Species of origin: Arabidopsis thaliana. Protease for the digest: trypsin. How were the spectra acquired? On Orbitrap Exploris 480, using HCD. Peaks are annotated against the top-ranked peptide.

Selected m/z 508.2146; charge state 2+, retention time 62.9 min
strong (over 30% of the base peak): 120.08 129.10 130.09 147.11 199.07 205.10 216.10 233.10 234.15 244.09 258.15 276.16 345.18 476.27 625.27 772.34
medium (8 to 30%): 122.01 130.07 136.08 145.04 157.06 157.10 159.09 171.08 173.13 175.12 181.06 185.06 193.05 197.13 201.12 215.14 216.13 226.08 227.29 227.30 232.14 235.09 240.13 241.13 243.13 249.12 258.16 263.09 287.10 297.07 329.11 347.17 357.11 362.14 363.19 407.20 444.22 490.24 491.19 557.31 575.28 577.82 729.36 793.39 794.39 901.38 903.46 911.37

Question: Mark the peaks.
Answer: 147.11 [y1+], 234.15 [y2+], 363.19 [y3+], 476.27 [y4+], 625.27 [y5+], 772.34 [y6+], 901.38 [y7+], 244.09 [b2+], 129.10 [y1-H2O+], 130.09 [y1-NH3+], 216.13 [y2-H2O+], 345.18 [y3-H2O+], 226.08 [b2-H2O+], 216.10 [a2+], 120.08 [F immonium]

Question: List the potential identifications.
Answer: NEFC[+45.9877]LESK
Conf.: 0.99
Lower-ranked matches: none in contention